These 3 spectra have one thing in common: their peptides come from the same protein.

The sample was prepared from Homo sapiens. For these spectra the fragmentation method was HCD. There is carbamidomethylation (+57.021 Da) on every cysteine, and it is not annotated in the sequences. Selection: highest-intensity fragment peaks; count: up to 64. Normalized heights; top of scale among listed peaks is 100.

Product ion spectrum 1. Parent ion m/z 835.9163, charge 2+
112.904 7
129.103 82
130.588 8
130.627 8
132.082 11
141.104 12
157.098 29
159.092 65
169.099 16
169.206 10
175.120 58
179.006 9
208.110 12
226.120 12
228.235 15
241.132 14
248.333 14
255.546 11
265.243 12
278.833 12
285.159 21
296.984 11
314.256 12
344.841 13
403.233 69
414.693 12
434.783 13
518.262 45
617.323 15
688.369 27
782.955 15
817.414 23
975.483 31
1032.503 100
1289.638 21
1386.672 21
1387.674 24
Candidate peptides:
#1 GVQPAWGSAEAVDIDR (0.99)
Annotation:
112.904 7 ?
129.103 82 a(2)
130.588 8 ?
130.627 8 ?
132.082 11 ?
141.104 12 PA-CO internal
157.098 29 b(2)
159.092 65 imm. W
169.099 16 PA internal
169.206 10 ?
175.120 58 y(1)
179.006 9 ?
208.110 12 ?
226.120 12 QP internal
228.235 15 ?
241.132 14 ?
248.333 14 ?
255.546 11 ?
265.243 12 ?
278.833 12 ?
285.159 21 b(3)
296.984 11 ?
314.256 12 ?
344.841 13 ?
403.233 69 y(3)
414.693 12 ?
434.783 13 ?
518.262 45 y(4)
617.323 15 y(5)
688.369 27 y(6)
782.955 15 ?
817.414 23 y(7)
975.483 31 y(9)
1032.503 100 y(10)
1289.638 21 ?
1386.672 21 y(13)
1387.674 24 y(13) isotope

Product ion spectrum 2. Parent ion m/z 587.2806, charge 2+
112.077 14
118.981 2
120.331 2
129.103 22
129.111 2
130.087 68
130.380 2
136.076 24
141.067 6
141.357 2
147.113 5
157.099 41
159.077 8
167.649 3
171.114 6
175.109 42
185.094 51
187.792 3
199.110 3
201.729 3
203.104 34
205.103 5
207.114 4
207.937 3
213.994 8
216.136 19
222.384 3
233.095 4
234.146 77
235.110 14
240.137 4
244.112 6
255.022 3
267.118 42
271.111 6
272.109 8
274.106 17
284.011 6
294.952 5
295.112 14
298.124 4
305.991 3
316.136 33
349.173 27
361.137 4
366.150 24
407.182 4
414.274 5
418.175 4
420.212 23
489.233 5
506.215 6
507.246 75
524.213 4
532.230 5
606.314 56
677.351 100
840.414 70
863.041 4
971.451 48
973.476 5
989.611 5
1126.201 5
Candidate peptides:
#1 TTMYAVSADSK (0.99)
Annotation:
112.077 14 ?
118.981 2 ?
120.331 2 ?
129.103 22 y(1)-H2O
129.111 2 ?
130.087 68 y(1)-NH3
130.380 2 ?
136.076 24 imm. Y
141.067 6 SA-H2O internal
141.357 2 ?
147.113 5 y(1)
157.099 41 ?
159.077 8 SA internal
167.649 3 ?
171.114 6 AV internal
175.109 42 a(2)
185.094 51 b(2)-H2O
187.792 3 ?
199.110 3 ?
201.729 3 ?
203.104 34 b(2)
205.103 5 TM-CO internal
207.114 4 YA-CO internal
207.937 3 ?
213.994 8 ?
216.136 19 y(2)-H2O
222.384 3 ?
233.095 4 TM internal
234.146 77 y(2)
235.110 14 YA internal
240.137 4 ?
244.112 6 ?
255.022 3 ?
267.118 42 MY-CO internal
271.111 6 ?
272.109 8 ?
274.106 17 SAD internal
284.011 6 ?
294.952 5 ?
295.112 14 MY internal
298.124 4 ?
305.991 3 ?
316.136 33 b(3)-H2O
349.173 27 y(3)
361.137 4 SADS internal
366.150 24 MYA internal
407.182 4 ?
414.274 5 ?
418.175 4 ?
420.212 23 y(4)
489.233 5 y(5)-H2O
506.215 6 ?
507.246 75 y(5)
524.213 4 ?
532.230 5 ?
606.314 56 y(6)
677.351 100 y(7)
840.414 70 y(8)
863.041 4 ?
971.451 48 y(9)
973.476 5 ?
989.611 5 ?
1126.201 5 ?

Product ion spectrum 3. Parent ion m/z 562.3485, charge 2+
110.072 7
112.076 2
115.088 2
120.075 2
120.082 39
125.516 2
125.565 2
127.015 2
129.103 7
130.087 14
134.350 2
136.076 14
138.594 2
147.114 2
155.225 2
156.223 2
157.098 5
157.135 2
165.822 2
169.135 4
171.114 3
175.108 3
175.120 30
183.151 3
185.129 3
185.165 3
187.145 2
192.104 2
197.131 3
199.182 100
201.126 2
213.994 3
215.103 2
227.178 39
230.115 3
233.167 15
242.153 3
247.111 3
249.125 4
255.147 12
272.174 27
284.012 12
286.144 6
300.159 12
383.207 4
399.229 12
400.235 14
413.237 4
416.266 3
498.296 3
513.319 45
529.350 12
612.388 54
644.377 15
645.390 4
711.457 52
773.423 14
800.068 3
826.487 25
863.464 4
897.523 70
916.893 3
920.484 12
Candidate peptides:
#1 LLADVVLQPR (0.99)
Annotation:
110.072 7 ?
112.076 2 ?
115.088 2 ?
120.075 2 ?
120.082 39 ?
125.516 2 ?
125.565 2 ?
127.015 2 ?
129.103 7 ?
130.087 14 ?
134.350 2 ?
136.076 14 ?
138.594 2 ?
147.114 2 ?
155.225 2 ?
156.223 2 ?
157.098 5 ?
157.135 2 LA-CO internal
165.822 2 ?
169.135 4 ?
171.114 3 ?
175.108 3 ?
175.120 30 y(1)
183.151 3 ?
185.129 3 LA internal
185.165 3 ?
187.145 2 ?
192.104 2 ?
197.131 3 ?
199.182 100 a(2)
201.126 2 ?
213.994 3 ?
215.103 2 DV internal
227.178 39 b(2)
230.115 3 ?
233.167 15 ?
242.153 3 LQ internal
247.111 3 ?
249.125 4 ?
255.147 12 y(2)-NH3
272.174 27 y(2)
284.012 12 ?
286.144 6 ADV internal
300.159 12 LAD internal
383.207 4 y(3)-NH3
399.229 12 LADV internal
400.235 14 y(3)
413.237 4 ?
416.266 3 ?
498.296 3 ?
513.319 45 y(4)
529.350 12 ?
612.388 54 y(5)
644.377 15 ?
645.390 4 ?
711.457 52 y(6)
773.423 14 ?
800.068 3 ?
826.487 25 y(7)
863.464 4 ?
897.523 70 y(8)
916.893 3 ?
920.484 12 ?

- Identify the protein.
  Mitochondrial-processing peptidase subunit alpha (PMPCA, Q10713).

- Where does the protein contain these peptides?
  TTMYAVSADSK (148-158), LLADVVLQPR (166-175), GVQPAWGSAEAVDIDR (273-288).

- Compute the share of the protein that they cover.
  Out of 525 residues, 37; that is 7%.